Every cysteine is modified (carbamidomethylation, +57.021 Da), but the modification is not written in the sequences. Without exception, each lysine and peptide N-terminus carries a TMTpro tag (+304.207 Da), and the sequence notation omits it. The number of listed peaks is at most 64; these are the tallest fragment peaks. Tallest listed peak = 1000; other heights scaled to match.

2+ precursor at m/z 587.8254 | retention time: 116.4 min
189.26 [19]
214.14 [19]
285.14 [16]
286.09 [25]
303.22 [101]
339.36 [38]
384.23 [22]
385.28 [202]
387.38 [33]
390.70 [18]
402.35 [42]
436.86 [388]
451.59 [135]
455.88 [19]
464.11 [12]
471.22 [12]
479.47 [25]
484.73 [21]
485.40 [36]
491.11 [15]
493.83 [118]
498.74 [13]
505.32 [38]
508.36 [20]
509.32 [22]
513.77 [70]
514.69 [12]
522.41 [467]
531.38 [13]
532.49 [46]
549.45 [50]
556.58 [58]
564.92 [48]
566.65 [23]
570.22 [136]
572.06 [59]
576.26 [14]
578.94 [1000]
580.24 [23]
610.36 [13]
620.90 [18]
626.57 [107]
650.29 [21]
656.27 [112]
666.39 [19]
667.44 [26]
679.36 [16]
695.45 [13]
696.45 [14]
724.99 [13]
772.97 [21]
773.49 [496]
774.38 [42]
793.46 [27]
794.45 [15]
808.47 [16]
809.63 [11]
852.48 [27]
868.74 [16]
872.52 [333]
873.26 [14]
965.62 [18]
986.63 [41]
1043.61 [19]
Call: SSFFVNGL
ID confidence: 0.99
Close rivals: none
Modifications: only the fixed ones
Molecular formula: C49[13C]7H84N10[15N]2O15
Calculated mass: 1173.6355 Da
Mass error: +0.7 ppm
Backbone bonds with an ion: 5 of 7
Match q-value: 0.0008
Source protein: Profilin-1 (Pfn1, P62962)
Location: 57-64
Specificity: one end was not made by the enzyme
Residues the ladder does not order: S1-S2, G7-L8
Fragment annotation:
303.22 y3
402.35 y4
549.45 y5
479.47 b2
626.57 b3
773.49 b4
872.52 b5
986.63 b6
385.28 y4-NH3
578.94 precursor-H2O++
774.38 b4 13C

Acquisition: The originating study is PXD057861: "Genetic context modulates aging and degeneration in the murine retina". The sample was sourced from Mus musculus. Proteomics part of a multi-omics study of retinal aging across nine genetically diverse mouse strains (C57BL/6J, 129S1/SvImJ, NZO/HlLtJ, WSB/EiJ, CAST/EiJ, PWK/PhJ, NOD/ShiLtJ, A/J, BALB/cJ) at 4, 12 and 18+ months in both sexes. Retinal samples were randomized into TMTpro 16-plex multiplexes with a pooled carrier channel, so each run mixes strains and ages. Experimental condition: material: retina; mixed conditions: nine mouse strains at 4, 12 and 18 months, both sexes, plus pooled carrier channel. Peptides were generated by digestion with trypsin. Instrument used: Orbitrap Eclipse. Fragmentation used: CID. Fragment masses are of low resolution, good to about 0.5 m/z.